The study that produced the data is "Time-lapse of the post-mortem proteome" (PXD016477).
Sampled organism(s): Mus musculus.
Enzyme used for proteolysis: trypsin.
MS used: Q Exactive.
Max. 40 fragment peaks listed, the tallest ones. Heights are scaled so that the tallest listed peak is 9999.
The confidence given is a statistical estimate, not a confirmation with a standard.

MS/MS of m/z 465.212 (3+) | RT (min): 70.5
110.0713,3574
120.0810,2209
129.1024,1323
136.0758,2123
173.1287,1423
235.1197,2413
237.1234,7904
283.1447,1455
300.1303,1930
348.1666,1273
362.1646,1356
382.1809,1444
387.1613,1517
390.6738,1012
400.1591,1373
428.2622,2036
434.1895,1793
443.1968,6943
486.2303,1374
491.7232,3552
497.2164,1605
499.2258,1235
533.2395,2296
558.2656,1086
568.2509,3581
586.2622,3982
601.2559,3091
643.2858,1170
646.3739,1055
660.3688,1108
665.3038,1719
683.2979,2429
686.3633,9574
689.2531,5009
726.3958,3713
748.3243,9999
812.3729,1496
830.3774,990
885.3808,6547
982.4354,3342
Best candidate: TYFPHFDVSHGS (99%)
PTMs: none
Share of listed intensity explained: 55%
Backbone bonds with an ion: 7 of 11
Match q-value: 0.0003
Measured neutral mass: 1392.614 Da
Peptide ends: one end was not made by the enzyme
Residues whose order the peaks leave open: T1-F3, H10-S12
Peaks accounted for:
y7 748.3243
a2 237.1234
y8++ 443.1968
y8 885.3808
imm H 110.0713
y9++ 491.7232
y9 982.4354
y6 601.2559
int(PH) 235.1197
imm F 120.0810
imm Y 136.0758
y3 300.1303
y8-H2O++ 434.1895
int(PHFD) 497.2164
y4 387.1613
y5 486.2303
int(HFD) 400.1591
int(HFDV) 499.2258